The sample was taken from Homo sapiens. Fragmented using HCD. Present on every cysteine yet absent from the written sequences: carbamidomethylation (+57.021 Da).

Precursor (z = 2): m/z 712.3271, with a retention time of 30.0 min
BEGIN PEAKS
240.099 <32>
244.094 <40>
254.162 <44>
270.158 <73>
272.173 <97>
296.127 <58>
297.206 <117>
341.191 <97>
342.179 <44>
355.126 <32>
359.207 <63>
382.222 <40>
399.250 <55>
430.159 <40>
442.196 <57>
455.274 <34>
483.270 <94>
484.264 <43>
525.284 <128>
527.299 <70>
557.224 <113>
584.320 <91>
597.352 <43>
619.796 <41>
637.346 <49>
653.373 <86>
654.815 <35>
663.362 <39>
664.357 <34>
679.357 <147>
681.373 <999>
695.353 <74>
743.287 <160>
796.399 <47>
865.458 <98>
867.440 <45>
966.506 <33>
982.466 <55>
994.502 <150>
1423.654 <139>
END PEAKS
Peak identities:
244.094,internal QD
254.162,y2-H2O
272.173,y2
296.127,b3-H2O
341.191,y7++
342.179,y3-NH3
359.207,y3
430.159,internal QDAD
442.196,b4
527.299,y5
557.224,b5
584.320,y6
663.362,y7-H2O
681.373,y7
743.287,b7
796.399,y8
867.440,y9
982.466,y10
1423.654,precursor
Top hit: PSEQDADPGPASPR, 99%
Modifications: none; Theoretical neutral mass: 1422.6375 Da; Mass error: +1.5 ppm; Bonds covered: 8 of 13; Organism: Homo sapiens; Neutral mass: 1422.640 Da; Order taken from the database: P1-Q4, P10-A11, P13-R14